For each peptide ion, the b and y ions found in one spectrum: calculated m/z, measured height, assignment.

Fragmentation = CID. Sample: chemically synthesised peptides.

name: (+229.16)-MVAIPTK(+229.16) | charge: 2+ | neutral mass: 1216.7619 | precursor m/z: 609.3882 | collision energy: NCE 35
# m/z INTENSITY Annotation
361.211 180 b1
376.276 100 y1
460.279 190 b2
477.323 30 y2
531.316 520 b3
574.376 1000 y3
644.400 610 b4
687.460 170 y4
758.497 210 y5
842.501 10 b6
857.566 170 y6
//

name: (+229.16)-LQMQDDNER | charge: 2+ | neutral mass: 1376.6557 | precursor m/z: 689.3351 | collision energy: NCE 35
# m/z INTENSITY Annotation
304.162 20 y2
343.254 160 b1
418.204 730 y3
471.313 230 b2
533.231 700 y4
602.353 210 b3
648.258 60 y5
730.412 180 b4
776.317 70 y6
845.439 940 b5
907.357 180 y7
960.466 1000 b6
1035.416 200 y8
1074.509 100 b7
1203.551 260 b8
//

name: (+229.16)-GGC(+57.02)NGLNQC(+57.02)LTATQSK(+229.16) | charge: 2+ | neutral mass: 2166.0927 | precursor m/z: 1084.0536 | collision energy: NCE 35
# m/z INTENSITY Annotation
344.213 10 b2
376.276 220 y1
463.308 530 y2
504.244 150 b3
591.366 450 y3
618.287 230 b4
675.308 290 b5
692.414 760 y4
763.451 670 y5
775.414 10 y12++
788.392 460 b6
832.435 20 y13++
864.499 1000 y6
902.435 510 b7
912.451 50 y14++
940.961 30 y15++
977.583 490 y7
1030.494 630 b8
1137.614 600 y8
1190.524 290 b9
1265.672 260 y9
1303.608 510 b10
1379.715 470 y10
1404.656 470 b11
1475.693 450 b12
1492.799 50 y11
1549.821 390 y12
1576.741 240 b13
1663.864 130 y13
1704.800 250 b14
1791.832 70 b15
1823.894 60 y14
1880.916 90 y15
//

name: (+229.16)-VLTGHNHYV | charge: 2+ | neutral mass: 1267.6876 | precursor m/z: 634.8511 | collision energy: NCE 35
# m/z INTENSITY Annotation
281.150 10 y2
329.239 20 b1
369.229 10 b5++
418.208 60 y3
426.250 70 b6++
442.323 30 b2
494.780 690 b7++
532.251 50 y4
543.370 20 b3
576.312 1000 b8++
600.392 40 b4
726.332 10 y6
737.451 90 b5
827.379 20 y7
851.494 150 b6
940.464 20 y8
988.553 20 b7
//

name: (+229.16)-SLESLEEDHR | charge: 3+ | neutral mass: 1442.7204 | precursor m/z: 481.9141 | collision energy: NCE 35
# m/z INTENSITY Annotation
156.593 160 y2++
175.119 270 y1
214.106 40 y3++
278.627 40 y4++
312.178 680 y2
317.202 30 b1
343.149 400 y5++
399.691 340 y6++
427.205 280 y3
430.286 280 b2
443.207 520 y7++
507.728 90 y8++
556.247 820 y4
559.329 690 b3
564.270 150 y9++
635.312 160 b9++
646.361 1000 b4
685.290 810 y5
759.445 440 b5
798.374 80 y6
885.406 40 y7
888.488 90 b6
1017.530 10 b7
1132.557 60 b8
//